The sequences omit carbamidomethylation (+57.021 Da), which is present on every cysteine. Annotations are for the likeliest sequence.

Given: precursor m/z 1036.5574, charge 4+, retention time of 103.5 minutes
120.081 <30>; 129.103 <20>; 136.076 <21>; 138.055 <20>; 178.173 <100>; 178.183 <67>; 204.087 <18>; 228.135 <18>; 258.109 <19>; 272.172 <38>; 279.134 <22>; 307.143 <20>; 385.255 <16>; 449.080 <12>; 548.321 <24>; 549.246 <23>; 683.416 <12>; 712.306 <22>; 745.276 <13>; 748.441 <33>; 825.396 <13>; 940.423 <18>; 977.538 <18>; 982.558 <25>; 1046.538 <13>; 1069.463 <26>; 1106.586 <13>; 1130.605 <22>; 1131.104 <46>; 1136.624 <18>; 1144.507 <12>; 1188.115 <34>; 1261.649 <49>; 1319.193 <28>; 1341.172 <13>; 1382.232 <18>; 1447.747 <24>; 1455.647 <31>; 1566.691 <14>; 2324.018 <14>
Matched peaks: y2 +PR at 272.172, y3 +I at 385.255, y4 +Y at 548.321, y6 +SI at 748.441, y8 +TQ at 977.538, y9 +Q[+0.9840] at 1106.586, y20²⁺ at 1130.605, y21²⁺ +D at 1188.115, y22²⁺ +F at 1261.649, y25²⁺ +GAI at 1382.232, y26²⁺ +M at 1447.747, b7 at 683.416, b10 +ELG at 982.558, b12 +PG at 1136.624, Imm-F at 120.081, Imm-Y at 136.076, y20²⁺ M+1 at 1131.104
Candidate peptides:
#1 TGKPLSVELGPGIMGAIFDGIQRPLSDISSQ[+0.9840]TQSIYIPR [0.75]
#2 TGKPLSVELGPGIMGAIFDGIQ[+0.9840]RPLSDISSQTQSIYIPR [0.10]
Observed mass: 4142.200 Da

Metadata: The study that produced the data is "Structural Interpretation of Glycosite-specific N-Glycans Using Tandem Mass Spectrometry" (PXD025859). Recorded for this sample: organism: Mus musculus; material: brain; treatment: untreated; extract: MAX glycopeptide enrichment. The digesting enzyme was trypsin. Instrument used: Orbitrap Fusion Lumos. Fragmentation used: HCD.